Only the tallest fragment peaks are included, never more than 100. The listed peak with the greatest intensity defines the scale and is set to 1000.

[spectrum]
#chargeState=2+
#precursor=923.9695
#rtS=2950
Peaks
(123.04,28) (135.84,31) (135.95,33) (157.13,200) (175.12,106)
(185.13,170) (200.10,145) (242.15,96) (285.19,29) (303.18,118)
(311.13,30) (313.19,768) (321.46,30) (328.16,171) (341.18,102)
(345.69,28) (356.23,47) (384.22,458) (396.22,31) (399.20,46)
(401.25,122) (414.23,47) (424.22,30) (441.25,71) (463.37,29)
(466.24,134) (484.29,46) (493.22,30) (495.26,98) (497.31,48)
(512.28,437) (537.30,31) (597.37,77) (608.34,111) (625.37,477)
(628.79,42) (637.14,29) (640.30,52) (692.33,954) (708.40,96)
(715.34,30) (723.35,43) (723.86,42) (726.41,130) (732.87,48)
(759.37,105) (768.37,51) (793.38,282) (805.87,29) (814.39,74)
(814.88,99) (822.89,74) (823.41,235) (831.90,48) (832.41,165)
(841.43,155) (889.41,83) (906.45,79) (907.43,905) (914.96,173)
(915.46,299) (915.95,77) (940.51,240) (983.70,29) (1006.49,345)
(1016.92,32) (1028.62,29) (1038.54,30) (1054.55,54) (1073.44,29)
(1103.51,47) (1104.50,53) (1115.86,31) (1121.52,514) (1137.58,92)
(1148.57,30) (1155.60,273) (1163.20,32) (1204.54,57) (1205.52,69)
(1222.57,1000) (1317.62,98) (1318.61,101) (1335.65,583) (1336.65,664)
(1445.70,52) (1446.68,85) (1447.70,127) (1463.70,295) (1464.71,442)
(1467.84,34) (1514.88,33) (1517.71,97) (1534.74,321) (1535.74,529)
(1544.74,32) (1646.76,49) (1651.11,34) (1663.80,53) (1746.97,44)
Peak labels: 175.12 -> y1, 303.18 -> y2, 466.24 -> y3, 692.33 -> y5, 793.38 -> y6, 907.43 -> y7, 1006.49 -> y8, 1121.52 -> y9, 1222.57 -> y10, 1335.65 -> y11, 1463.70 -> y12, 1534.74 -> y13, 831.90 -> y14 2+, 185.13 -> b2, 313.19 -> b3, 384.22 -> b4, 512.28 -> b5, 625.37 -> b6, 726.41 -> b7, 841.43 -> b8, 940.51 -> b9, 1054.55 -> b10, 1155.60 -> b11, 889.41 -> y7-H2O, 1103.51 -> y9-H2O, 1104.50 -> y9-NH3, 1445.70 -> y12-H2O, 1446.68 -> y12-NH3, 822.89 -> y14-H2O 2+, 495.26 -> b5-NH3, 608.34 -> b6-NH3, 708.40 -> b7-H2O, 1137.58 -> b11-H2O, 157.13 -> a2, 285.19 -> a3, 356.23 -> a4, 484.29 -> a5, 597.37 -> a6, 914.96 -> p-H2O 2+, 200.10 -> int QA, 242.15 -> int LQ, 328.16 -> int QAQ, 414.23 -> int AQLT, 441.25 -> int LQAQ, 915.46 -> p-H2O 2+ isotope, 1336.65 -> y11 isotope, 1447.70 -> y12-NH3 isotope, 1464.71 -> y12 isotope, 1535.74 -> y13 isotope
Proposed peptide: ALQAQLTDVNTPEYQR
Conf.: very high
Elemental formula: C79H127N23O28
Theoretical neutral mass: 1845.9221 Da
Matched intensity: 82%
Bonds covered: 13 of 15
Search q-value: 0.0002
Protein's organism: Schizosaccharomyces pombe
Measured neutral mass: 1845.924 Da
Order not shown by the fragments: A1-L2, P12-E13

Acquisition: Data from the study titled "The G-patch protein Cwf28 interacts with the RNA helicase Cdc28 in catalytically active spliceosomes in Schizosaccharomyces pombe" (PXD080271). The sample originates from Schizosaccharomyces pombe. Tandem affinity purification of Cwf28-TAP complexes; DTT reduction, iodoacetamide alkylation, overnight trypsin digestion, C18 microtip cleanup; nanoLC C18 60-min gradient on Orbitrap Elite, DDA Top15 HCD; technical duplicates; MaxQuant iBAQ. Sample details: strain: h- cwf28-TAP::KanMX4; genotype: Cwf28 C-terminally TAP-tagged; material: tandem affinity purification eluate from cells; treatment: bait: Cwf28-TAP; medium: YE + 5S, 32 °C; extract: tandem affinity purification, tryptic digest. Protease for the digest: trypsin. Mass spectrometer LTQ Orbitrap Elite, fragmentation HCD.